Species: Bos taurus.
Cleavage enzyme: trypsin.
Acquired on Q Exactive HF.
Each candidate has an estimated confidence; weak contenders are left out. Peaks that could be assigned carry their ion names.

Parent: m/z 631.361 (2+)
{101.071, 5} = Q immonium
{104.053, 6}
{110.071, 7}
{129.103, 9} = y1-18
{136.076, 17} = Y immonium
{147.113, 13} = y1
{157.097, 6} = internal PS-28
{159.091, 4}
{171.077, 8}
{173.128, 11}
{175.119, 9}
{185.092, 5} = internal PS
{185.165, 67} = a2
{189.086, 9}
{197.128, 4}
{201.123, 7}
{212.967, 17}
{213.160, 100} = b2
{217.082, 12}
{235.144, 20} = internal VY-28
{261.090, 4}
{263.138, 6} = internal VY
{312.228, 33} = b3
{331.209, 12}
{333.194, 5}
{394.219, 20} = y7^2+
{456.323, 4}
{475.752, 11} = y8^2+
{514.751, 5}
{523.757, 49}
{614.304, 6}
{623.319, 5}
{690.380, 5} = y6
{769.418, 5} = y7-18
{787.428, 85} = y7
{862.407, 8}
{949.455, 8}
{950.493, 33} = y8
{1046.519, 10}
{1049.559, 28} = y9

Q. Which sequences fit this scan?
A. VIVYPSNQTLK - 99%

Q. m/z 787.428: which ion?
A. m/z 787.428 = y7; the last 7 residues (PSNQTLK), charge 1+.

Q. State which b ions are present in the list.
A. b2 and b3.

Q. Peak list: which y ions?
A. y1, y6, y7, y8 and y9.